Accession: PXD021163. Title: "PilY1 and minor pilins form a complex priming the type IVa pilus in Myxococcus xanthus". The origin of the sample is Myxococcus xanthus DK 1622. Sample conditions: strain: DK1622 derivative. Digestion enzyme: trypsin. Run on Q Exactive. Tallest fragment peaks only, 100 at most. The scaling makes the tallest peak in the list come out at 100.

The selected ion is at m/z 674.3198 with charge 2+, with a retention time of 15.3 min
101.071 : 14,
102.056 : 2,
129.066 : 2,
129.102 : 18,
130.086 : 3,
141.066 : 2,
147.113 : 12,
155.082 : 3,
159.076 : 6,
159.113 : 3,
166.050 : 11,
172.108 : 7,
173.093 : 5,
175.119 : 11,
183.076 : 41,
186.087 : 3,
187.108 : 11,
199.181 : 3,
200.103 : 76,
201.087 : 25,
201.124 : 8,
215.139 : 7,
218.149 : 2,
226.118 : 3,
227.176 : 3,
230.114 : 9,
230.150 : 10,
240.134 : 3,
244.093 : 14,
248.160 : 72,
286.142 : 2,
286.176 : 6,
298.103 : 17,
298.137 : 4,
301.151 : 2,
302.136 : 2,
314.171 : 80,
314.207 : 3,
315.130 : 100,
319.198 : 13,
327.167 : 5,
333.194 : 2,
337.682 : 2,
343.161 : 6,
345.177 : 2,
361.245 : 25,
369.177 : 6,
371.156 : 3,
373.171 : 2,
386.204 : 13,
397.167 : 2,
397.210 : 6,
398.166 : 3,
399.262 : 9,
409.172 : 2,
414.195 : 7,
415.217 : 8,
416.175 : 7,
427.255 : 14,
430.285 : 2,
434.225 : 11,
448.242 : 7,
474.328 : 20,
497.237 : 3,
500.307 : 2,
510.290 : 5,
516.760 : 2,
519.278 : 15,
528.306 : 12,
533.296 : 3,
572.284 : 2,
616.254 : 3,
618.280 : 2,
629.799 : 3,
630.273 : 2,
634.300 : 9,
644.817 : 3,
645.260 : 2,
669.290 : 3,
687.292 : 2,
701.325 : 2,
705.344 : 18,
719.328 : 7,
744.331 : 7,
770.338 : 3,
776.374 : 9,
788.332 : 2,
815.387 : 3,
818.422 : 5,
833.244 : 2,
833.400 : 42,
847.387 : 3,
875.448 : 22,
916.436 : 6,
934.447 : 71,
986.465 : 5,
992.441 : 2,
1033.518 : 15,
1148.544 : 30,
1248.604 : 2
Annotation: 101.071 (imm Q) | 102.056 (imm E) | 129.066 (GA internal) | 129.102 (y1-18) | 130.086 (y1-17) | 141.066 (TG-18 internal) | 147.113 (y1) | 155.082 (AT-18 internal) | 159.076 (TG internal) | 172.108 (a2) | 173.093 (AT internal) | 183.076 (b2-17) | 200.103 (b2) | 201.087 (AE internal) | 201.124 (VT internal) | 230.114 (TGA internal) | 230.150 (y2-18) | 244.093 (QD internal) | 248.160 (y2) | 298.103 (b3-17) | 301.151 (TGAA internal) | 302.136 (EAT internal) | 315.130 (b3) | 319.198 (y3) | 343.161 (QDV internal) | 373.171 (DVTG internal) | 386.204 (a4) | 397.167 (b4-17) | 414.195 (b4) | 448.242 (y4) | 497.237 (b5-18) | 519.278 (y5) | 629.799 (y13-18(2+)) | 634.300 (y6) | 705.344 (y7) | 776.374 (y8) | 815.387 (y9-18) | 833.400 (y9) | 916.436 (y10-18) | 934.447 (y10) | 1033.518 (y11) | 1148.544 (y12)
Peptide call: AQDVTGAADAEATK (0.90)
Molecular formula: C54H90N16O24
Error: -4.7 ppm
Cleavages seen: 12 of 13
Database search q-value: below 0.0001
Species: Myxococcus xanthus
Residues the ladder does not order: A1-Q2
Apparently also in the isolation window: VSGTQGGEVVGETK/2 at m/z 674.34, with 187.108 (b2) | 345.177 (b4) | 434.225 (y4) | 533.296 (y5) | 818.422 (y8) | 875.448 (y9) | 1248.604 (y13)